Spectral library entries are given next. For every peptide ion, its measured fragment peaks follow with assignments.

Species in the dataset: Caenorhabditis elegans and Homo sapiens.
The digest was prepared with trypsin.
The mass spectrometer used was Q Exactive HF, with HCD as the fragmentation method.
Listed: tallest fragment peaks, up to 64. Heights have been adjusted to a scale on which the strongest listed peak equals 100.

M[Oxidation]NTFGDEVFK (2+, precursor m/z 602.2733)
<pre>
86.0970 <100.0>
120.0810 <92.6> [immonium F]
294.1811 <83.1> [y2]
147.1128 <81.1> [y1]
262.0859 <78.0> [b2]
129.1022 <64.9> [y1-18]
201.1236 <63.7>
175.1190 <62.5>
694.3423 <61.6> [y6]
217.0641 <56.4>
761.3970 <53.7>
841.4150 <52.4> [y7]
130.0862 <48.5> [y1-17]
258.1453 <43.8>
198.0876 <42.2> [b2-64]
240.1346 <41.0>
690.3624 <38.0>
245.0580 <37.2> [b2-17]
84.0816 <34.5> [immonium K-17]
619.3277 <32.9>
618.3285 <32.5>
760.3944 <31.8>
945.5143 <30.4>
136.0757 <30.3>
874.4904 <30.1>
181.0607 <29.5>
159.0916 <29.2>
689.3543 <28.7>
942.4603 <28.5> [y8]
229.1167 <27.6>
110.0716 <26.6>
329.1814 <26.2>
302.0989 <25.9> [internal GDE]
101.0714 <24.9>
522.2889 <23.7> [y4]
393.2490 <21.3> [y3]
274.1861 <21.0>
185.1277 <20.7>
210.0556 <20.3>
363.1324 <19.8> [b3]
157.1329 <18.9>
449.1629 <16.0>
401.1682 <15.9> [internal GDEV]
84.0449 <15.6> [immonium E-18]
102.0556 <13.9> [immonium E]
244.1652 <13.9>
171.1126 <12.5>
159.0767 <12.5>
256.1645 <12.4>
944.5202 <12.4>
448.2157 <12.0>
918.4243 <11.7>
637.3195 <11.7> [y5]
424.2572 <11.6>
199.0704 <11.4>
552.7581 <11.3>
299.1354 <11.2> [b3-64]
221.1284 <10.9>
520.2387 <10.8> [y9-17^2]
353.2175 <10.7>
924.4443 <10.3> [y8-18]
320.1241 <10.1> [internal FGD]
175.0714 <9.9>
276.1707 <9.8> [y2-18]
</pre>
Confidence in the match: 99%

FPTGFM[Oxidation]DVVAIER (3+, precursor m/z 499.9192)
<pre>
488.2834 <100.0> [y4]
587.3531 <98.5> [y5]
120.0811 <92.3> [immonium F]
175.1191 <84.0> [y1]
259.0747 <60.9>
385.2555 <58.2>
812.3302 <40.0> [b7]
243.1338 <30.3>
417.2457 <29.9> [y3]
550.2689 <29.7> [b5]
372.1582 <29.5>
627.3854 <25.0>
167.0815 <24.2>
535.7944 <22.6>
136.0758 <22.2>
233.1292 <22.1>
195.0767 <22.0>
191.1181 <21.9>
147.1130 <21.8>
810.4608 <21.1>
740.4756 <19.2>
187.1081 <17.4>
304.1629 <17.3> [y2]
349.1517 <17.1>
215.1388 <17.0>
973.5187 <16.9>
157.1340 <16.8>
185.1289 <15.6>
287.1358 <15.5> [y2-17]
344.1632 <15.4>
217.0824 <15.1>
201.1229 <15.0>
748.3274 <14.8> [b7-64]
110.0718 <14.4>
129.1026 <14.3>
171.1130 <13.9>
697.3016 <13.9> [b6]
130.0867 <13.7>
170.1540 <13.5>
219.1131 <13.4>
522.2725 <12.9> [a5]
187.1449 <12.9>
261.1235 <12.8>
1070.5741 <12.3>
374.6701 <12.0>
781.3901 <11.9>
668.3081 <11.6>
185.1652 <11.1>
269.1244 <11.0>
189.0869 <10.8>
330.1661 <10.6>
663.3920 <10.4>
143.1178 <9.8>
263.0697 <9.7>
183.1495 <9.7>
217.1341 <9.6> [a2]
403.1997 <9.2> [b4]
171.0767 <9.1>
665.2605 <9.0> [internal PTGFM[Oxidation]D]
245.1281 <9.0> [b2]
184.1701 <8.7>
368.2299 <8.1>
104.0537 <8.0> [immonium M]
260.1972 <7.7>
</pre>
Confidence in the match: 99%

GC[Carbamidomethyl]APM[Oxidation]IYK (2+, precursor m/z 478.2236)
<pre>
75.0560 <100.0>
218.0596 <97.0> [b2]
198.0876 <81.3>
187.1078 <81.3>
201.0331 <55.4>
136.0759 <53.2> [immonium Y]
603.3493 <50.7> [y5-64]
667.3489 <50.4> [y5]
147.1128 <46.9> [y1]
245.0957 <44.3>
674.3876 <43.0> [y6-64]
101.0713 <42.9>
190.0645 <38.1> [a2]
129.1025 <37.1> [y1-18]
310.1760 <36.6> [y2]
86.0970 <34.8> [immonium L/I]
130.0864 <30.3> [y1-17]
358.1795 <30.2> [internal PM[Oxidation]I]
84.0814 <29.8> [immonium K-17]
738.3879 <29.7> [y6]
72.0815 <25.3>
423.2590 <19.0> [y3]
315.1661 <17.0>
334.1767 <16.7> [y5^2]
153.0663 <16.6>
110.0717 <16.1>
204.0805 <15.0>
316.1333 <14.2> [internal APM[Oxidation]]
70.0659 <13.0> [immonium P]
181.0970 <12.8>
184.0061 <10.7>
546.2707 <10.5>
215.1019 <9.8>
120.0808 <9.8>
740.3839 <9.7>
570.2970 <8.9> [y4]
210.0581 <8.6>
120.0478 <8.6>
127.0499 <8.5>
294.1825 <8.4>
506.2959 <8.4> [y4-64]
84.0448 <8.3>
645.3385 <8.2>
215.1390 <8.1>
141.1015 <8.0>
289.0951 <7.8> [b3]
429.2130 <7.8>
457.2437 <7.6>
528.2796 <7.5>
102.0548 <7.3>
495.2189 <7.3>
252.1336 <7.2>
401.2192 <7.1>
169.0969 <7.1>
330.1868 <6.8>
366.1761 <6.6>
592.2756 <6.3>
141.0657 <6.3>
521.2410 <6.1> [internal PM[Oxidation]IY]
156.0112 <5.9>
218.1516 <5.5>
249.1577 <5.4>
175.1195 <5.4>
365.2192 <5.4>
</pre>
Confidence in the match: 99%

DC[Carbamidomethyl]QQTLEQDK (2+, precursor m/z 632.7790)
<pre>
388.2306 <100.0>
175.1192 <72.2>
133.0610 <47.4>
147.1129 <32.7> [y1]
276.0650 <27.8> [b2]
101.0715 <26.9> [immonium Q]
129.1025 <23.4> [y1-18]
733.3748 <20.4> [y6]
262.1397 <20.2> [y2]
614.2806 <20.0>
110.0718 <18.7>
519.2412 <17.8> [y4]
372.1910 <14.1> [y3-18]
240.0981 <13.9>
316.1144 <13.4>
159.0776 <12.9>
390.1991 <12.1> [y3]
130.0865 <12.0> [y1-17]
248.0700 <11.5> [a2]
229.1318 <11.4>
244.1656 <11.2>
615.3281 <10.4>
387.1513 <10.4>
215.1396 <10.3>
501.2310 <10.2> [y4-18]
102.0555 <10.1> [immonium E]
158.0928 <10.1>
341.1436 <10.0>
503.2589 <10.0>
369.1406 <9.7>
486.2324 <9.4>
259.0390 <9.2>
129.0661 <9.1>
260.1967 <9.1>
112.0874 <9.0>
228.1348 <8.9>
373.1723 <8.7> [y3-17]
972.4680 <8.7> [y8-17]
244.0939 <8.5>
844.4095 <8.5> [y7-17]
231.1175 <8.3>
300.1646 <8.3>
88.0398 <8.2> [a1]
251.1502 <8.1>
385.2177 <8.0>
272.1344 <7.2>
258.1089 <6.7>
989.4863 <6.7> [y8]
371.1944 <6.6> [internal LEQ]
298.1040 <6.4>
861.4281 <6.4> [y7]
185.1286 <6.3>
600.2999 <6.1>
246.1557 <5.9>
242.1505 <5.8>
257.1244 <5.7>
404.1233 <5.6> [b3]
136.0757 <5.6>
187.0715 <5.5>
133.0445 <5.4> [immonium C(cam)]
244.1316 <5.4> [y2-18]
313.1140 <5.3>
128.0821 <5.1>
243.1308 <5.1>
</pre>
Confidence in the match: 99%

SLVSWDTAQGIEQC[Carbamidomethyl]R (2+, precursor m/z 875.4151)
<pre>
201.1234 <100.0> [b2]
175.1196 <56.2> [y1]
136.0760 <54.6>
173.1286 <53.1> [a2]
762.3554 <49.2> [y6]
129.1026 <43.0>
1177.5216 <41.8> [y10]
147.1129 <40.4>
1450.6240 <39.9> [y12]
1062.4960 <36.6> [y9]
961.4503 <30.5> [y8]
130.0865 <23.2>
185.1280 <23.2>
215.1394 <22.9>
159.0923 <20.5> [immonium W]
592.2529 <20.3> [y4]
353.1555 <18.9>
890.4076 <18.7> [y7]
1363.6045 <18.7> [y11]
157.1338 <18.0>
199.1082 <17.1>
187.1079 <16.7> [internal VS]
228.1338 <16.2>
227.1027 <15.1>
169.0974 <14.5> [internal VS-18]
463.2126 <14.2> [y3]
244.1651 <14.0>
130.0652 <14.0>
229.1199 <13.9>
210.0480 <13.7>
197.1286 <13.6>
183.1503 <13.3>
128.0824 <12.9>
216.0979 <12.8>
138.0553 <12.8>
300.1929 <12.7> [b3]
185.0918 <12.4>
711.3238 <12.1>
335.1490 <12.1> [y2]
129.0666 <11.8>
933.4274 <11.4>
159.0764 <11.2>
143.1180 <11.1> [internal GI-28]
857.4285 <10.8>
171.1123 <10.7> [internal GI]
272.1724 <10.6>
974.9713 <10.5>
686.3968 <10.5>
183.0757 <10.5>
185.1660 <10.4> [internal LV-28]
658.5463 <10.4>
213.1594 <10.2> [internal LV]
1045.4938 <10.2> [b10]
700.3542 <9.9>
1344.6813 <9.8>
217.1375 <9.7>
545.3228 <9.7>
1073.5087 <9.6>
748.3385 <9.6>
709.3272 <9.5>
232.1409 <9.4>
274.1192 <9.4> [internal SW]
258.1450 <9.4>
242.1507 <9.3>
</pre>
Confidence in the match: 99%